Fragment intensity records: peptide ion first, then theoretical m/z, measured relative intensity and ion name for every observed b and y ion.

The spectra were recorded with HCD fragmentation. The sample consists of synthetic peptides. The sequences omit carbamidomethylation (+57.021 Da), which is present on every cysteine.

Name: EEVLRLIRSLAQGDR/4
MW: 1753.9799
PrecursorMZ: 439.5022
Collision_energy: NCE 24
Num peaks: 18
174.087 4 y3^2
175.119 12 y1
238.117 8 y4^2
259.092 3 b2
273.635 2 y5^2
290.146 7 y2
347.167 99 y3
370.719 3 b6^2
428.921 53 y11^3
451.744 9 y8^2
466.616 99 y12^3
475.226 34 y4
499.639 100 y13^3
508.286 9 y9^2
542.653 17 y14^3
546.263 1 y5
564.828 9 y10^2
640.888 25 b11^2

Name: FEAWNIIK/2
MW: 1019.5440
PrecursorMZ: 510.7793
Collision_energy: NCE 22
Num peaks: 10
147.113 7 y1
260.197 4 y2
277.118 61 b2
348.155 9 b3
373.281 1 y3
487.324 5 y4
673.403 16 y5
744.440 100 y6
761.362 3 b6
873.483 15 y7

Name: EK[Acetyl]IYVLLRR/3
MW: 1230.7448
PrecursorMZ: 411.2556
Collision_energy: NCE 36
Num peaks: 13
175.119 46 y1
222.656 2 y3^2
279.198 13 y4^2
300.155 4 b2
328.732 25 y5^2
331.220 3 y2
410.264 100 y6^2
444.304 8 y3
466.806 80 y7^2
551.858 7 y8^2
557.388 14 y4
656.457 9 y5
819.520 6 y6

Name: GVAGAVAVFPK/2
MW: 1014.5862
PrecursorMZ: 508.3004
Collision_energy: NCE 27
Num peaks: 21
147.113 3 y1
157.097 64 b2
228.134 21 b3
244.166 28 y2
285.156 8 b4
330.708 3 y6^2
356.193 16 b5
366.226 4 y7^2
391.234 28 y3
394.737 1 y8^2
430.255 12 y9^2
455.261 6 b6
490.302 14 y4
526.298 5 b7
561.340 50 y5
625.367 3 b8
660.408 45 y6
731.445 19 y7
772.435 2 b9
788.466 67 y8
859.504 100 y9